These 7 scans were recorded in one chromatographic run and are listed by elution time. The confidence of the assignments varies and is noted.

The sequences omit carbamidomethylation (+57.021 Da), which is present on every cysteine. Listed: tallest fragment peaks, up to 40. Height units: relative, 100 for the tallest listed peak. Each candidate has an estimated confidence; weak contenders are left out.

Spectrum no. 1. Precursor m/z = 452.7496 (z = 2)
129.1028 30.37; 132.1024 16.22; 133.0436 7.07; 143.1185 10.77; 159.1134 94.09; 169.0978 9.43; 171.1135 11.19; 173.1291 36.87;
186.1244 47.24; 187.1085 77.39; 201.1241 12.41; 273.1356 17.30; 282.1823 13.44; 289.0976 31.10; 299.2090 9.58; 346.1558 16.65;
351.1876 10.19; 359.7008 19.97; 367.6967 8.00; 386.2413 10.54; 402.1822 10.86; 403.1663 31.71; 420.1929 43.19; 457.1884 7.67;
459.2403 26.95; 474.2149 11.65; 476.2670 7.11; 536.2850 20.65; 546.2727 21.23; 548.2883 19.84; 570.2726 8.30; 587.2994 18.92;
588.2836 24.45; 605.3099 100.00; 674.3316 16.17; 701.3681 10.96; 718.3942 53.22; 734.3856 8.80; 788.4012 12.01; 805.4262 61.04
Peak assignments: y1+ at 132.10 | y3+ at 420.19 | y4+ at 548.29 | y5+ at 605.31 | y6+ at 718.39 | y6++ at 359.70 | y7+ at 805.43 | b2+ at 187.11 | y3-H2O+ at 402.18 | y3-NH3+ at 403.17 | y5-NH3+ at 588.28 | y6-NH3+ at 701.37 | y6-NH3++ at 351.19 | y7-NH3+ at 788.40 | b2-H2O+ at 169.10 | b3-H2O+ at 282.18 | a2+ at 159.11 | LG-CO internal at 143.12 | LG internal at 171.11 | SL-CO internal at 173.13 | GK internal at 186.12 | SL internal at 201.12 | CQ internal at 289.10 | LGK internal at 299.21 | GKC internal at 346.16 | SLGK internal at 386.24 | LGKC internal at 459.24 | GKCQ internal at 474.21 | Imm-C(cam) at 133.04
Candidates:
1. VSLGKCQL: highly likely
Chemical formula: C38H69N11O12S

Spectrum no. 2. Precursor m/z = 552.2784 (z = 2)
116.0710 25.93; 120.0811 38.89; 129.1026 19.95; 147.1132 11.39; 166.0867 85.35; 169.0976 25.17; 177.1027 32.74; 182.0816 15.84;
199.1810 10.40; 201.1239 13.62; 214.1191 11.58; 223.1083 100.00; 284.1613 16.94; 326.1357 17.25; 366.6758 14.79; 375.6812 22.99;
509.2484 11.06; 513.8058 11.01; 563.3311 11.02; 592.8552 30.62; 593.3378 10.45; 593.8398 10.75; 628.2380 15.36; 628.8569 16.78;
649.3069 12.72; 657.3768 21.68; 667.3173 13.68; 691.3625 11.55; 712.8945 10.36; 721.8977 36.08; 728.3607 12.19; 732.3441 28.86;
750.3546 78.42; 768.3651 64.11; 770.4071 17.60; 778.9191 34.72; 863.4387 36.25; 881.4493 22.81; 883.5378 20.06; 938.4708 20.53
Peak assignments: y1+ at 166.09 | y2+ at 223.11 | b5+ at 509.25 | b7+ at 667.32 | b8+ at 768.37 | b9+ at 881.45 | b10+ at 938.47 | b7-H2O+ at 649.31 | b8-H2O+ at 750.35 | b8-H2O++ at 375.68 | b9-H2O+ at 863.44 | a2+ at 129.10 | Imm-F at 120.08
Candidates:
1. VGHSQGTTIGF: almost certain
Chemical formula: C48H74N14O16

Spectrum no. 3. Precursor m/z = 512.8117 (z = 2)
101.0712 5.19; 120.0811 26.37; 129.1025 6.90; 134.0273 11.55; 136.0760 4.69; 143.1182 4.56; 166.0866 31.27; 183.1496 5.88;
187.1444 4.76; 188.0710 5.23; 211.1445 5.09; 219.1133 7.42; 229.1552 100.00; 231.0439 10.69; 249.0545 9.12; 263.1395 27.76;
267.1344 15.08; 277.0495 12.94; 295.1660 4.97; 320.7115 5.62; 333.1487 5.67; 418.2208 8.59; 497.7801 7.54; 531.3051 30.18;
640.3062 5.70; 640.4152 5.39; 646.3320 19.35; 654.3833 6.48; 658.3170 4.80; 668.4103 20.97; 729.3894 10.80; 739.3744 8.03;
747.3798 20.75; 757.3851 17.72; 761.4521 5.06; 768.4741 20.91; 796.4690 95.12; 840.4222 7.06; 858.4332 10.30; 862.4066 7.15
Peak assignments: y2+ at 229.16 | y6+ at 654.38 | b6+ at 668.41 | b7+ at 796.47 | y2-H2O+ at 211.14 | a2+ at 187.14 | a6+ at 640.42 | a7+ at 768.47 | Imm-Q at 101.07
Candidates:
1. TLRSPLQPL: more likely than not

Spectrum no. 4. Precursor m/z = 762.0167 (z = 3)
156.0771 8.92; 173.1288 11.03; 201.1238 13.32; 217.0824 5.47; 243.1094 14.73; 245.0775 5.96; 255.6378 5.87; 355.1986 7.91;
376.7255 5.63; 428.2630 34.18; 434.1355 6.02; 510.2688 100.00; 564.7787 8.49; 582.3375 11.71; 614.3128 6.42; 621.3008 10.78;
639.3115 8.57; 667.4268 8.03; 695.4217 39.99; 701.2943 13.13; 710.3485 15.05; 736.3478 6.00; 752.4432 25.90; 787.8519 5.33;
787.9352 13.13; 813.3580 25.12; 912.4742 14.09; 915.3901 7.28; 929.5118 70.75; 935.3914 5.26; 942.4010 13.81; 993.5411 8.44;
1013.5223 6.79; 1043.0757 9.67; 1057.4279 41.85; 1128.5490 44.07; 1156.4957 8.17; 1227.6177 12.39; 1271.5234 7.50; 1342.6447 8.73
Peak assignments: -
Candidates: no peptide assigned

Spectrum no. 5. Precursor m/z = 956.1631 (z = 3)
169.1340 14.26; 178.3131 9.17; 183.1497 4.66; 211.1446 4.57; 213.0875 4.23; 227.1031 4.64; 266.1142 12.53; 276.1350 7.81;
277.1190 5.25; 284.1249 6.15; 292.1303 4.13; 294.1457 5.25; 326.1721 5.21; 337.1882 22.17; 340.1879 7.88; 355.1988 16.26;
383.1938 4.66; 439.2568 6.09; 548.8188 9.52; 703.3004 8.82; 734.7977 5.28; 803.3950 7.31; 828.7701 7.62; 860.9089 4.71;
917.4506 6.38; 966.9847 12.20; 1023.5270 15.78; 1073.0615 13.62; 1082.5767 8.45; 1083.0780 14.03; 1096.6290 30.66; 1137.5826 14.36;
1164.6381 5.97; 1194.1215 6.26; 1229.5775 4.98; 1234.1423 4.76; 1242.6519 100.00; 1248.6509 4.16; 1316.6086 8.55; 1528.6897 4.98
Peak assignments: y10+ at 1248.65 | y13++ at 803.40 | y14++ at 860.91 | y15++ at 917.45 | y16++ at 966.98 | y17++ at 1023.53 | y18++ at 1073.06 | y19++ at 1137.58 | y20++ at 1194.12 | y21++ at 1242.65 | b3+ at 284.12 | b4+ at 383.19 | y21-NH3++ at 1234.14 | b3-H2O+ at 266.11 | a4+ at 355.20 | PL-CO internal at 183.15 | PL internal at 211.14 | PLE internal at 340.19 | VPLE internal at 439.26
Candidates:
1. EGPVPLEVIVIDQNDNRPIFREGPY: highly likely
Chemical formula: C129H200N34O40
Organism: Homo sapiens

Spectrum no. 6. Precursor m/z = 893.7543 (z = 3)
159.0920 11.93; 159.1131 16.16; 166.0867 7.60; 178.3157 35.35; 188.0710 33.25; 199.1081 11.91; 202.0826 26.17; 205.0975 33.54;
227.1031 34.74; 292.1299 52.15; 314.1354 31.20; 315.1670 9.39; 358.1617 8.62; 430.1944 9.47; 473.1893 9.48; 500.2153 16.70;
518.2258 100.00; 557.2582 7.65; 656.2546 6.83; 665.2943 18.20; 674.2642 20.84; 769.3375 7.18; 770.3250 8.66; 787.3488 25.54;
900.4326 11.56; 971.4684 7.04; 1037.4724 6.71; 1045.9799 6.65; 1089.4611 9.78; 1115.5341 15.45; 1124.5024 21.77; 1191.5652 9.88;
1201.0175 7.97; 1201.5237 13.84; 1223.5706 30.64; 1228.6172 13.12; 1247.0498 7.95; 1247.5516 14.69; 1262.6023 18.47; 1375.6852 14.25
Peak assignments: -
Candidates: no confident match

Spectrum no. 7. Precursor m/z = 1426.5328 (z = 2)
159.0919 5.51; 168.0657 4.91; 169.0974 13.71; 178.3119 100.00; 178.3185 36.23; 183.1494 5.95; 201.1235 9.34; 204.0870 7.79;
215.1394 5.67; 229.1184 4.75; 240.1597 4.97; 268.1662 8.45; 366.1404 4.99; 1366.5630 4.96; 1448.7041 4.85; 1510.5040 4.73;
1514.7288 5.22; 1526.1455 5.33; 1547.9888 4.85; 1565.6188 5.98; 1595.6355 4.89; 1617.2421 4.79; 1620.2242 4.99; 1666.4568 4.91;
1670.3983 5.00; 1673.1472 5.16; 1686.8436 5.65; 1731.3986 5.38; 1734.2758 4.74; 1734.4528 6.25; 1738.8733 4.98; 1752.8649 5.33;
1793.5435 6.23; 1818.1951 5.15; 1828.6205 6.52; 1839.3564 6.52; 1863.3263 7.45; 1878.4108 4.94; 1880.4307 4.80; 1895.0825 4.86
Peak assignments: -
Candidates: none found

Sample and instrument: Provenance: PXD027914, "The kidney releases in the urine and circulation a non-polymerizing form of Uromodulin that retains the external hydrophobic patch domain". Taxon: Homo sapiens. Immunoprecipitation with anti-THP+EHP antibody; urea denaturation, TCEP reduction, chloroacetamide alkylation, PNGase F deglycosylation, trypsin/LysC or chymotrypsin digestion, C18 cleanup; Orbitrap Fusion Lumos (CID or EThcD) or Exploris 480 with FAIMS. Digestion was done with chymotrypsin. Fragmented by HCD.